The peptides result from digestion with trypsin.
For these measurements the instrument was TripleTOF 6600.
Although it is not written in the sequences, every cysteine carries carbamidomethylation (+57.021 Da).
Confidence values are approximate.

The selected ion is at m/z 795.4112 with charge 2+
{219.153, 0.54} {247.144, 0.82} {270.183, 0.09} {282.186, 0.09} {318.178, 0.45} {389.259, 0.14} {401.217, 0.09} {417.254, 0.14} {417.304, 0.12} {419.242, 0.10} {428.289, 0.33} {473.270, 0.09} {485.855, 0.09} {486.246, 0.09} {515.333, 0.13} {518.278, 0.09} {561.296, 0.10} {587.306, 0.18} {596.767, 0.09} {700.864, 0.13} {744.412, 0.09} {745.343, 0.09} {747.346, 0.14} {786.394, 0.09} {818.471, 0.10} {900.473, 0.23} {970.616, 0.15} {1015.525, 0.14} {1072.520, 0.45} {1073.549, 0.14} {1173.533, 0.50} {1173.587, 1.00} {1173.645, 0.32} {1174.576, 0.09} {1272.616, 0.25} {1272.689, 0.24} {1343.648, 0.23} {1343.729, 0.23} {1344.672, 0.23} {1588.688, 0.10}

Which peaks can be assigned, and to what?
219.15 a2; 247.14 b2; 270.18 int(VAV); 282.19 int(PAL); 318.18 b3; 389.26 a4; 417.25 b4; 428.29 y4; 515.33 y5; 518.28 b5; 587.31 y12(2+); 744.41 y7; 747.35 b8; 786.39 parent-H2O(2+); 900.47 y9; 1015.53 y10; 1072.52 y11; 1173.59 y12; 1174.58 y12 M+1; 1272.62 y13; 1343.65 y14; 1344.67 y14 M+1

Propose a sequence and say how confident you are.
FVAVTGDGVNDSPALK (0.99)

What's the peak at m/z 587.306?
m/z 587.306 corresponds to y12(2+), i.e. the last 12 residues (TGDGVNDSPALK), charge 2+.